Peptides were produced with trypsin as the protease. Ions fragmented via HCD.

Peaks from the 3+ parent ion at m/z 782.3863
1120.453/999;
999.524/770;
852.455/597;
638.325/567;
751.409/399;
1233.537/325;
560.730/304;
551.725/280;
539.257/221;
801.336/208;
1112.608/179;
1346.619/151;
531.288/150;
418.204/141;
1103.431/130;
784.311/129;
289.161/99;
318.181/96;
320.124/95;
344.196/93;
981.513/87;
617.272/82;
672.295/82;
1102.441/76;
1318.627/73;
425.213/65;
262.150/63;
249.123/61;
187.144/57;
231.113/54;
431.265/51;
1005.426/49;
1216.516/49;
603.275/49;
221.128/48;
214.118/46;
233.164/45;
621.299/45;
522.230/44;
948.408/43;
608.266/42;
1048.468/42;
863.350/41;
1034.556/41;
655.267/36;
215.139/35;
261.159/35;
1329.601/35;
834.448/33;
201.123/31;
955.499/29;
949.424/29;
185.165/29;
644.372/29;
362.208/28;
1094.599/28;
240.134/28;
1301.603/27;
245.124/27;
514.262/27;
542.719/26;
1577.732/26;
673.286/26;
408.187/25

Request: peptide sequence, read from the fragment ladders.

For precursor m/z 782.3863 and charge 3+: neutral mass 2344.137 Da.

Starting from water plus a proton (19.018), the y series reads from the C-terminus:
y2 262.150: +243.132 = tentatively D + K, or R + S, order unknown
y3 425.213: +163.063 = Y
y4 539.257: +114.044 = N
y5 638.325: +99.068 = V
y6 751.409: +113.084 = L/I
y7 852.455: +101.046 = T
y8 999.524: +147.069 = F
y9 1112.608: +113.084 = L/I
Delta mass, final y ion to intact peptide (MH+): 1232.54 = a gap, left open

Start at 1.007 (a proton) and follow the b series from the N-terminus:
b 672.295: +671.288 = a gap, left open
b 801.336: +129.041 = E
b 948.408: +147.072 = F
b 1005.426: +57.018 = G
b 1120.453: +115.027 = D
b 1233.537: +113.084 = L/I
b 1346.619: +113.082 = L/I

That gives (671.288 Da)EFGDLLFTLVNY(243.132 Da); these steps do not settle the rest. Mass does not tell L from I, so L stands for either.

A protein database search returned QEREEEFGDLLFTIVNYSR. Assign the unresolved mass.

QEREE weighs 671.287, for the gap of 671.288.
SR weighs 243.133, for the gap of 243.132.
The whole peptide comes to 2344.134 Da, against 2344.137 measured.

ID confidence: 99%
Marked peaks:
* 187.144 = TI-CO internal
* 214.118 = VN internal
* 215.139 = TI internal
* 221.128 = FT-CO internal
* 231.113 = FT-H2O internal
* 233.164 = LF-CO internal
* 245.124 = y2-NH3
* 249.123 = FT internal
* 261.159 = LF internal
* 262.150 = y2
* 320.124 = FGD internal
* 344.196 = LFT-H2O internal
* 362.208 = LFT internal
* 408.187 = y3-NH3
* 425.213 = y3
* 522.230 = y4-NH3
* 539.257 = y4
* 551.725 = b9-H2O 2+
* 560.730 = b9 2+
* 608.266 = b10-H2O 2+
* 617.272 = b10 2+
* 621.299 = y5-NH3
* 638.325 = y5
* 655.267 = b5-NH3
* 672.295 = b5
* 751.409 = y6
* 784.311 = b6-NH3
* 801.336 = b6
* 834.448 = y7-H2O
* 852.455 = y7
* 948.408 = b7
* 981.513 = y8-H2O
* 999.524 = y8
* 1005.426 = b8
* 1094.599 = y9-H2O
* 1102.441 = b9-H2O
* 1103.431 = b9-NH3
* 1112.608 = y9
* 1120.453 = b9
* 1216.516 = b10-NH3
* 1233.537 = b10
* 1318.627 = a11
* 1329.601 = b11-NH3
* 1346.619 = b11